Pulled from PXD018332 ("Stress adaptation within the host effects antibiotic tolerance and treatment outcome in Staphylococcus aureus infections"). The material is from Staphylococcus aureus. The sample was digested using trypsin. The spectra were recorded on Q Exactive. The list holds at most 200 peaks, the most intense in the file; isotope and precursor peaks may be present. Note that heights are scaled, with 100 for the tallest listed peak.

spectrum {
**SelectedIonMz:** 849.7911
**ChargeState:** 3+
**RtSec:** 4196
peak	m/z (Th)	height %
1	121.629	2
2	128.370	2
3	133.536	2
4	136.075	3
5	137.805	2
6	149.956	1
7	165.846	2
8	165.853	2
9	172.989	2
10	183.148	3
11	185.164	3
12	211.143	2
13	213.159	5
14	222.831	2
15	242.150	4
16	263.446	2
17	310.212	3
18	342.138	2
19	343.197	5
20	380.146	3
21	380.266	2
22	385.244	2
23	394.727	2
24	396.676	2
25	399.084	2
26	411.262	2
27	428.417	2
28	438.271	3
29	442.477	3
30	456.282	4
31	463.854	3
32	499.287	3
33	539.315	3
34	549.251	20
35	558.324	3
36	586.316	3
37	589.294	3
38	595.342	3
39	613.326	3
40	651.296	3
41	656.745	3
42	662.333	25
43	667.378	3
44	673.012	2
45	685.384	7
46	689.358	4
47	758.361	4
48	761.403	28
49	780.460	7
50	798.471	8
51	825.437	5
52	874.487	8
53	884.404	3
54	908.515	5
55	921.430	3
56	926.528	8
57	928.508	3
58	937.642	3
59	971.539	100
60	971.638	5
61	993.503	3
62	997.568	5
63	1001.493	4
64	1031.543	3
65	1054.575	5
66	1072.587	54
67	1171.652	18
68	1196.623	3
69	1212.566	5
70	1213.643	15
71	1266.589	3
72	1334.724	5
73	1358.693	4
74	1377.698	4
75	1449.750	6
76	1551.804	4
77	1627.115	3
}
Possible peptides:
#1 VLTAATQLQATDYVTPIVLGDETK - 99%
Matched intensity: 76%; Bond coverage: 16 of 23; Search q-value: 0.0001; Order taken from the database: V1-L2, T3-A4, T6-Q7, G20-K24
Matched peaks: 136.075 = imm. Y, 183.148 = internal-PI-28, 185.164 = a2, 211.143 = internal-PI, 213.159 = b2, 242.150 = internal-QL, 310.212 = internal-PIV, 343.197 = internal-TQL, 380.146 = internal-TDY, 385.244 = b4, 411.262 = internal-VTPI, 438.271 = b5-18, 456.282 = b5, 539.315 = b6-18, 549.251 = y5, 595.342 = internal-PIVLGD, 662.333 = y6, 667.378 = b7-18, 685.384 = b7, 761.403 = y7, 780.460 = b8-18, 798.471 = b8, 874.487 = y8, 908.515 = b9-18, 926.528 = b9, 971.539 = y9, 997.568 = b10, 1054.575 = y10-18, 1072.587 = y10, 1171.652 = y11, 1196.623 = b12-17, 1213.643 = b12, 1334.724 = y12, 1358.693 = b13-18, 1449.750 = y13